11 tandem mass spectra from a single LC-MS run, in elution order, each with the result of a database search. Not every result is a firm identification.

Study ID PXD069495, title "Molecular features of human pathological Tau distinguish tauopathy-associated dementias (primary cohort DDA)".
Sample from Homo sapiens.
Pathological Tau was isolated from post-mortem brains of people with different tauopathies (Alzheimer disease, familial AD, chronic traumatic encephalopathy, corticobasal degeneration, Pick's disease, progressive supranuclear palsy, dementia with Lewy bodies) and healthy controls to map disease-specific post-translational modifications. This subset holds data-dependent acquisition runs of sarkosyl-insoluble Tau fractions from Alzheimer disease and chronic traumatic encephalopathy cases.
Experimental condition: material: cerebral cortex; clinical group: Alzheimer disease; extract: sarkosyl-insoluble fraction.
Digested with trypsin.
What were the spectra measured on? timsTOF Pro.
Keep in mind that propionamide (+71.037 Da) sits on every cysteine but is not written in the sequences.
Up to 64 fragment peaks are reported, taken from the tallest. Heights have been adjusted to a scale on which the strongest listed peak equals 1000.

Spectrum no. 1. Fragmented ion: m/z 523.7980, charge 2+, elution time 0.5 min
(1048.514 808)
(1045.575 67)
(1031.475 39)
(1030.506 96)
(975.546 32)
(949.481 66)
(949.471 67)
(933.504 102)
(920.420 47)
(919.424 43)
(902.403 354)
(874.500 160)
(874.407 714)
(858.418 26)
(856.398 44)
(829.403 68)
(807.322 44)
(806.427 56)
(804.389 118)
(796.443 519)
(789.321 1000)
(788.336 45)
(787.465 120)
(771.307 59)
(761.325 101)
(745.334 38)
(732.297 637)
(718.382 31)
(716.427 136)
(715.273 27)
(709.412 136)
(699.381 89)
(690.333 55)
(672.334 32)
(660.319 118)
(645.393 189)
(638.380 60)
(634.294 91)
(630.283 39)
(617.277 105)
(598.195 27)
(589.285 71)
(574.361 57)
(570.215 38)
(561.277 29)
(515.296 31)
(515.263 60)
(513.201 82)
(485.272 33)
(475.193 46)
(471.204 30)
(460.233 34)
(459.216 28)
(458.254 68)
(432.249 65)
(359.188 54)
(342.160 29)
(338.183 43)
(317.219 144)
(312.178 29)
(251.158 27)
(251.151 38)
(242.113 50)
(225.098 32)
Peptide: ATSAAAALDKK
Reliability: high, 90%
Monoisotopic mass: 1045.5768 Da
Explained peaks: 242.113 -> b3-H2O, 574.361 -> y5, 645.393 -> y6, 716.427 -> y7, 787.465 -> y8, 874.500 -> y9, 975.546 -> y10

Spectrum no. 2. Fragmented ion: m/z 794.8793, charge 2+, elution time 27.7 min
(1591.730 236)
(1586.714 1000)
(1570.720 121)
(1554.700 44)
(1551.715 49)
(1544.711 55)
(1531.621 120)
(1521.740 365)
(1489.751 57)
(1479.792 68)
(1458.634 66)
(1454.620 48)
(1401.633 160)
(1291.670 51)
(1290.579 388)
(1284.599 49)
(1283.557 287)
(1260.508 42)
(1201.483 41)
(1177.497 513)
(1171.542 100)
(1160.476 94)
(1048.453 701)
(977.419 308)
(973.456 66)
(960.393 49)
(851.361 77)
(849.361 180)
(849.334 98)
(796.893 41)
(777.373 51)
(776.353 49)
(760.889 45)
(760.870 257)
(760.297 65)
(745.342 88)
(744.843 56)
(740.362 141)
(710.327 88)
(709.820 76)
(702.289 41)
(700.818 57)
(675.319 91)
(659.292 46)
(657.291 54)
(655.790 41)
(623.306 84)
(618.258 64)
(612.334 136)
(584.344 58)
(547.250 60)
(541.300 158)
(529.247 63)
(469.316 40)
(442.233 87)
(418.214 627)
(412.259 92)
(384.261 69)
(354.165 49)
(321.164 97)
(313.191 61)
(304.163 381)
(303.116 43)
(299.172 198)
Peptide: VAQLEAQCQEPCK
Reliability: very high, 99%
Monoisotopic mass: 1587.7385 Da
Explained peaks: 299.172 -> b3, 321.164 -> y2, 384.261 -> a4, 412.259 -> b4, 418.214 -> y3, 442.233 -> int AQLE, 529.247 -> y4-H2O, 541.300 -> b5, 547.250 -> y4, 584.344 -> a6, 612.334 -> b6, 657.291 -> y5-H2O, 675.319 -> y5, 700.818 -> y11-H2O++, 709.820 -> y11++, 710.327 -> y11++ isotope, 745.342 -> y12++, 849.361 -> y6, 960.393 -> y7-NH3, 977.419 -> y7, 1048.453 -> y8, 1160.476 -> y9-NH3, 1171.542 -> b10, 1177.497 -> y9, 1290.579 -> y10, 1401.633 -> y11-NH3

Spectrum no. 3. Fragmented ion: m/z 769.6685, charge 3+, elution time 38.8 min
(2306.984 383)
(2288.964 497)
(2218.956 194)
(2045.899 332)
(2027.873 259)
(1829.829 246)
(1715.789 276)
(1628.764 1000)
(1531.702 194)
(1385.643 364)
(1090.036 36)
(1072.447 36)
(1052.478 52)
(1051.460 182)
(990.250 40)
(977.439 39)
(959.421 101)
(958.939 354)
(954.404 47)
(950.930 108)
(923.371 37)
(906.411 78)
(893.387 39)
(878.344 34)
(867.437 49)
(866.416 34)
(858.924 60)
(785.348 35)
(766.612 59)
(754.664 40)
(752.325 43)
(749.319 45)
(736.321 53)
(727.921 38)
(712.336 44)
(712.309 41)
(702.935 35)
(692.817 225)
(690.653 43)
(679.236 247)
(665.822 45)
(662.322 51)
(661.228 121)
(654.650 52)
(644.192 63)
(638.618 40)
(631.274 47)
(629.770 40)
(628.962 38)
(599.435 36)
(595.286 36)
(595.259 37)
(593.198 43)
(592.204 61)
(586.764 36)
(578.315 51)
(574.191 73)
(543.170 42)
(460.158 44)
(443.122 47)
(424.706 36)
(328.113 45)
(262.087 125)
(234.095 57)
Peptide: SCESNSPFPVHPGTAECCTK
Reliability: high, 90%
Monoisotopic mass: 2305.9766 Da
Explained peaks: 234.095 -> a2, 262.087 -> b2, 460.158 -> b4-H2O, 574.191 -> b5-H2O, 592.204 -> b5, 661.228 -> b6-H2O, 679.236 -> b6, 692.817 -> y12++, 906.411 -> y16-H2O++, 923.371 -> b8, 954.404 -> y8, 958.939 -> y17++, 1051.460 -> y9, 1072.447 -> b19-NH3++, 1531.702 -> y13, 1628.764 -> y14, 1715.789 -> y15, 1829.829 -> y16, 2027.873 -> y18-H2O, 2045.899 -> y18, 2306.984 -> precursor

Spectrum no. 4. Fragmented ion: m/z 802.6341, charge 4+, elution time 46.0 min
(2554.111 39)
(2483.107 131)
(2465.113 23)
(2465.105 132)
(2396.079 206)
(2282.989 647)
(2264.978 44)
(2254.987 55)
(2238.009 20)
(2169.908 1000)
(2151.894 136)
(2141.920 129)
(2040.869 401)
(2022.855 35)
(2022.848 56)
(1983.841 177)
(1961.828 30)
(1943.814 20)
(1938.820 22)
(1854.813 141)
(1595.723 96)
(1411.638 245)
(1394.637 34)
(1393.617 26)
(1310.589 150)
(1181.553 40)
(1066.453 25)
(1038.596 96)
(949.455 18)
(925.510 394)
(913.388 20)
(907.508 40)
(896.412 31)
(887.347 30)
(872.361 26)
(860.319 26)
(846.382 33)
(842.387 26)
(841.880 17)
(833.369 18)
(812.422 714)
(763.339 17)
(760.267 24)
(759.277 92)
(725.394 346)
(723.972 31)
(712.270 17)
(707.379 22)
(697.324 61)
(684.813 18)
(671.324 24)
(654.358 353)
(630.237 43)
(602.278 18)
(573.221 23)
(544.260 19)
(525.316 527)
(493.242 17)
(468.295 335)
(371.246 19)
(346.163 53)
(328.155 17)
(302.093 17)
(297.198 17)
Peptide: AHHPTSQHGDLETPSSGDEGEILSAEGPPVR
Reliability: very high, 99%
Monoisotopic mass: 3206.4865 Da
Explained peaks: 328.155 -> b3-H2O, 346.163 -> b3, 468.295 -> y4, 525.316 -> y5, 544.260 -> b5, 654.358 -> y6, 697.324 -> b13-H2O++, 707.379 -> y7-H2O, 723.972 -> b21+++, 725.394 -> y7, 812.422 -> y8, 833.369 -> b16-NH3++, 841.880 -> b16++, 842.387 -> b16++ isotope, 896.412 -> b8, 907.508 -> y9-H2O, 925.510 -> y9, 949.455 -> y19++, 1038.596 -> y10, 1181.553 -> b11, 1310.589 -> b12, 1393.617 -> b13-H2O, 1411.638 -> b13, 1595.723 -> b15, 1854.813 -> b18, 1983.841 -> b19, 2022.855 -> b20-H2O, 2040.869 -> b20, 2141.920 -> a21, 2151.894 -> b21-H2O, 2169.908 -> b21, 2254.987 -> a22, 2264.978 -> b22-H2O, 2282.989 -> b22, 2396.079 -> b23, 2465.105 -> b24-H2O, 2483.107 -> b24

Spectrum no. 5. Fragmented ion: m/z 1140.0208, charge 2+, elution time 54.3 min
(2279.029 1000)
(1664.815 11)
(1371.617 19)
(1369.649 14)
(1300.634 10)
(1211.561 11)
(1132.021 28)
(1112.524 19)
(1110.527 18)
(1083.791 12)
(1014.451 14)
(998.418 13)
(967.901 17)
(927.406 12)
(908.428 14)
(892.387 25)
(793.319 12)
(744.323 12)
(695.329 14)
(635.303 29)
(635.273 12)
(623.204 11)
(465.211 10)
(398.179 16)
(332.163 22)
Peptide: VSYDLGSGMASVVSNQNHNDGK
Reliability: low, 60%
Explained peaks: 332.163 -> b3-H2O, 635.303 -> b6, 892.387 -> b9-H2O, 1112.524 -> y10, 1211.561 -> y11, 1369.649 -> y13, 2279.029 -> precursor

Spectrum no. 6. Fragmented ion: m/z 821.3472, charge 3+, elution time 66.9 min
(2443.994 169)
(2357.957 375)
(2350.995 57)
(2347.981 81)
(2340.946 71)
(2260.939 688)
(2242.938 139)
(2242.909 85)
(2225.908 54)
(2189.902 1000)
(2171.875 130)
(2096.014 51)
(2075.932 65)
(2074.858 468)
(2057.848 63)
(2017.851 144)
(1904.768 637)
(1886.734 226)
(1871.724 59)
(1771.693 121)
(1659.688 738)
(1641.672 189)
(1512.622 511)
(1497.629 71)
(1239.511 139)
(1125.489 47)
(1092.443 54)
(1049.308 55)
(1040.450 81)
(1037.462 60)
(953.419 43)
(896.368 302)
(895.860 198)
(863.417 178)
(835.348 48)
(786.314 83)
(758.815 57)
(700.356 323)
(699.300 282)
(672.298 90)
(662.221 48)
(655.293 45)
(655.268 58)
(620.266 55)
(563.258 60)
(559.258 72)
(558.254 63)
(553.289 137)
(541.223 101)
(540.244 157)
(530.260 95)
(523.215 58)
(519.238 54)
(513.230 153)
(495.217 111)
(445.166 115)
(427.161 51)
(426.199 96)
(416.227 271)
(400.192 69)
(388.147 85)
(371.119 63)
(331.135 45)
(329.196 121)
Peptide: NSADGLNMFDGTDSCYFHSGPR
Reliability: very high, 99%
Monoisotopic mass: 2461.0063 Da
Explained peaks: 329.196 -> y3, 371.119 -> b4-NH3, 388.147 -> b4, 416.227 -> y4, 427.161 -> b5-H2O, 445.166 -> b5, 519.238 -> y8++, 530.260 -> a6, 540.244 -> b6-H2O, 541.223 -> b6-NH3, 553.289 -> y5, 558.254 -> b6, 620.266 -> y10++, 655.268 -> b7-NH3, 672.298 -> b7, 699.300 -> y12++, 700.356 -> y6, 786.314 -> b8-NH3, 863.417 -> y7, 895.860 -> y15++, 896.368 -> y15++ isotope, 1037.462 -> y8, 1239.511 -> y10, 1512.622 -> y13, 1641.672 -> y14-H2O, 1659.688 -> y14, 1886.734 -> y16-H2O, 1904.768 -> y16, 2017.851 -> y17, 2057.848 -> y18-NH3, 2074.858 -> y18, 2171.875 -> y19-H2O, 2189.902 -> y19, 2242.938 -> y20-H2O, 2260.939 -> y20, 2347.981 -> y21

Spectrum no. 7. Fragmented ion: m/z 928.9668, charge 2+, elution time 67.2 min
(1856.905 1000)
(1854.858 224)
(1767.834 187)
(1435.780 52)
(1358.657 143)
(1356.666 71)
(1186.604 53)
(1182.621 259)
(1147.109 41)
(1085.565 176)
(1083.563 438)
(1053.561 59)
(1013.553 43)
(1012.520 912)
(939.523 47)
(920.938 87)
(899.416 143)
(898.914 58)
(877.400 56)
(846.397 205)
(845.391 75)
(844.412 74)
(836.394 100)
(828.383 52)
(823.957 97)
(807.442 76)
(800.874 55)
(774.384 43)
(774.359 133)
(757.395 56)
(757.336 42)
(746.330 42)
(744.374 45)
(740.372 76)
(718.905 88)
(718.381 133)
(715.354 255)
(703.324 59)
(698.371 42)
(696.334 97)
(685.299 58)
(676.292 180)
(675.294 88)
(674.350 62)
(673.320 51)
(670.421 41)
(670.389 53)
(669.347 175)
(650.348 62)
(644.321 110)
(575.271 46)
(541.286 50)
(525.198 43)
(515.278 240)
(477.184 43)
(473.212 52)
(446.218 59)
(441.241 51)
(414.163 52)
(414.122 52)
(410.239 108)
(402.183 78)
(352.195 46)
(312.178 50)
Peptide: VAAMQCVAPSIAEPGWR
Reliability: high, 90%
Monoisotopic mass: 1855.9073 Da
Explained peaks: 402.183 -> int QCV, 515.278 -> y4, 644.321 -> y5, 675.294 -> b6, 715.354 -> y6, 757.336 -> b7-NH3, 774.359 -> b7, 828.383 -> b8-NH3, 845.391 -> b8, 1012.520 -> y9, 1083.563 -> y10, 1182.621 -> y11, 1356.666 -> y12, 1856.905 -> precursor

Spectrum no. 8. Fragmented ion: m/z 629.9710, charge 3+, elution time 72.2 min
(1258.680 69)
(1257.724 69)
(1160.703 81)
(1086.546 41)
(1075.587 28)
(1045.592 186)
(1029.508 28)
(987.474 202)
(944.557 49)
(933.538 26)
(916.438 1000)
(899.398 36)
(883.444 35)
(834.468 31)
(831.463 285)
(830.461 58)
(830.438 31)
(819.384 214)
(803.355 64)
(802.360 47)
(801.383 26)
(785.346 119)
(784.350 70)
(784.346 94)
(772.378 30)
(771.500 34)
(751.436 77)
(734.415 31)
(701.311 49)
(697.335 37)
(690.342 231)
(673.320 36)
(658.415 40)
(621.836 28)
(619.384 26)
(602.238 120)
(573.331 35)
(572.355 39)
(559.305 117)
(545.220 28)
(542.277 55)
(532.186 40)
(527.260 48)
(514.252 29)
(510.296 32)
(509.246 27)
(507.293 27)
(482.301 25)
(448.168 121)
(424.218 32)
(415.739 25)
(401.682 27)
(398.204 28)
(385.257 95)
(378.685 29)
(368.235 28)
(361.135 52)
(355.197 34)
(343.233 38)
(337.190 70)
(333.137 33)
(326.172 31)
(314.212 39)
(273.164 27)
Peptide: CWSPGVTVAPEMCPIR
Reliability: very high, 99%
Monoisotopic mass: 1886.8841 Da
Explained peaks: 333.137 -> a2, 355.197 -> int PGVT, 361.135 -> b2, 368.235 -> y3-NH3, 385.257 -> y3, 401.682 -> y6-NH3++, 448.168 -> b3, 542.277 -> y4-NH3, 545.220 -> b4, 559.305 -> y4, 602.238 -> b5, 673.320 -> y5-NH3, 690.342 -> y5, 701.311 -> b6, 784.346 -> b7-H2O, 801.383 -> y6-H2O, 802.360 -> b7, 819.384 -> y6, 916.438 -> y7, 987.474 -> y8, 1086.546 -> y9

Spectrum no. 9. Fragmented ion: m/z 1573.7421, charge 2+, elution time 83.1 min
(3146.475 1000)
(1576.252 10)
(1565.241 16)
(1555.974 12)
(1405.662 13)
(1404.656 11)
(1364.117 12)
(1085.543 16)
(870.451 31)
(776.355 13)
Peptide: LQETSNWLLSQQQADGSFQDPCPVLDR
Reliability: low, 60%
Explained peaks: 870.451 -> y7, 1085.543 -> b9, 1404.656 -> y12, 1405.662 -> y12 isotope, 1565.241 -> precursor-NH3++, 3146.475 -> precursor

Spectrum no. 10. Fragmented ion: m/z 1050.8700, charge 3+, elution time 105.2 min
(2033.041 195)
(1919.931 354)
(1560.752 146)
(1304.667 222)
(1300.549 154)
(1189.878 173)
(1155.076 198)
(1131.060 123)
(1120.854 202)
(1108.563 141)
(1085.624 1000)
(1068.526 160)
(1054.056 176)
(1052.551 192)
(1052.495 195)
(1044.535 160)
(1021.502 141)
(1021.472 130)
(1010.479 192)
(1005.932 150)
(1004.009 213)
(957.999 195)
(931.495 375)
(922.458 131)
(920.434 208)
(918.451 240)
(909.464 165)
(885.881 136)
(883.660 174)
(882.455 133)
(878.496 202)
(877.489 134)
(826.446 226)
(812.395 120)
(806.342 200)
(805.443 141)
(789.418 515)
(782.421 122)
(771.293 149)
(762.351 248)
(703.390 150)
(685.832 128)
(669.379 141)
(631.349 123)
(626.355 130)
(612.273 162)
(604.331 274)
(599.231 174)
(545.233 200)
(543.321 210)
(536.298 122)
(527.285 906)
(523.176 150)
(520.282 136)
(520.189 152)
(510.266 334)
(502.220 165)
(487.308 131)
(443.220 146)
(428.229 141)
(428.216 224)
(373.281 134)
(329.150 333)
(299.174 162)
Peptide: DNVVVVYEVLEEMLDNGFPLATESNILK
Reliability: high, 90%
Monoisotopic mass: 3149.5842 Da
Explained peaks: 329.150 -> b3, 373.281 -> y3, 428.216 -> b4, 510.266 -> b5-NH3, 527.285 -> b5, 543.321 -> y10++, 626.355 -> b6, 703.390 -> y6, 789.418 -> b7, 918.451 -> b8, 1085.624 -> y10, 1108.563 -> y20-NH3++

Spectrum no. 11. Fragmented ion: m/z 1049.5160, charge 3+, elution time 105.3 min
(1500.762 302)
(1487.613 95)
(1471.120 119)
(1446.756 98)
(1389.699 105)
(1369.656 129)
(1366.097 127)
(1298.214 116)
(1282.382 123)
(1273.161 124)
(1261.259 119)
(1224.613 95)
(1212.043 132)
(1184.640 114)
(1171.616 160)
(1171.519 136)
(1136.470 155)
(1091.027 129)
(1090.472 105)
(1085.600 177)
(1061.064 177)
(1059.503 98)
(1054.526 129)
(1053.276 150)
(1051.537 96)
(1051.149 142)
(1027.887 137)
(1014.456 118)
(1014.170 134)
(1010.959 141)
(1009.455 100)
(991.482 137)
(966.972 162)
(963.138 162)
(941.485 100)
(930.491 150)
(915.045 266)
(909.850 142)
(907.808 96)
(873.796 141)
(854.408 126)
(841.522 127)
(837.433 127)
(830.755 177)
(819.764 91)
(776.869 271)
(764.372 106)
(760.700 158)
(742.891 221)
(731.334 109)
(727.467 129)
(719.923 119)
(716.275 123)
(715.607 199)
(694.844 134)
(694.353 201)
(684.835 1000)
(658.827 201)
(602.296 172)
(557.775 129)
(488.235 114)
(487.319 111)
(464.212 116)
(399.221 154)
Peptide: SELSGNMEELILALFMPPTYYDAWSLR
Reliability: low, 60%
Explained peaks: 684.835 -> y11++, 1090.472 -> b10, 1369.656 -> b13-H2O, 1500.762 -> b14